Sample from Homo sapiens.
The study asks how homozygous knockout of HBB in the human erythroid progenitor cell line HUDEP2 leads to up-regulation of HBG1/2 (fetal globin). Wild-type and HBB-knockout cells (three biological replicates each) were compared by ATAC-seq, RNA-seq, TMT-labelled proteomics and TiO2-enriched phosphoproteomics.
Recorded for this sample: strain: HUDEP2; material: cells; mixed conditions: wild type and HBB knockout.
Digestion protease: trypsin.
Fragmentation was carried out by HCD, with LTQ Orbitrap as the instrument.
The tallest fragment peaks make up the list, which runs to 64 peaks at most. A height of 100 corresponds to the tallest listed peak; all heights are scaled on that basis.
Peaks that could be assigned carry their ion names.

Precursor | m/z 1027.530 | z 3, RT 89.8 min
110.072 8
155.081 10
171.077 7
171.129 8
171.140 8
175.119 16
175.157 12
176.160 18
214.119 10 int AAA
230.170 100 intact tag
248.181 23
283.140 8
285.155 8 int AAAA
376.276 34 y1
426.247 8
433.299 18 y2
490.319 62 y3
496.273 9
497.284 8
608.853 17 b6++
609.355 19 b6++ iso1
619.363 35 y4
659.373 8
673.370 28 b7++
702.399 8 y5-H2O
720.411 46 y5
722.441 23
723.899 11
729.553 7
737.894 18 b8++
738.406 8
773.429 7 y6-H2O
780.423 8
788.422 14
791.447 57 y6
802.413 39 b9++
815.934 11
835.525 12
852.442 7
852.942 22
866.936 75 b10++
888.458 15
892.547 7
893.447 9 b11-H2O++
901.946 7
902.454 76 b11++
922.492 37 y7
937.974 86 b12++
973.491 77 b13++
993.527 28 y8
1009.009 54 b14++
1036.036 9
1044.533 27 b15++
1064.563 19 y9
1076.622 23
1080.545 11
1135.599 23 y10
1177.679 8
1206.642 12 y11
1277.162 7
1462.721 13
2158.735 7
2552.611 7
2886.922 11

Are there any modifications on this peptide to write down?
Yes, the peptide carries acetylation on the N-terminus, a TMT 6/10/11-plex tag on K4, a TMT 6/10/11-plex tag on K5 and a TMT 6/10/11-plex tag on K23.

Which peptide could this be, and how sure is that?
[Acetyl]-SDQK[TMT6plex]K[TMT6plex]EEEEEAAAAAAMATEGGK[TMT6plex]
Reliability: 0.99

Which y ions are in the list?
y1, y2, y3, y4, y5, y6, y7, y8, y9, y10 and y11.

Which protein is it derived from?
Transcription factor Sp4 (SP4, Q02446), residues 2 to 24.

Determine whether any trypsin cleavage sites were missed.
2, on the C-terminal side of K4 and K5.

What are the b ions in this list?
b6, b7, b8, b9, b10, b11, b12, b13, b14 and b15.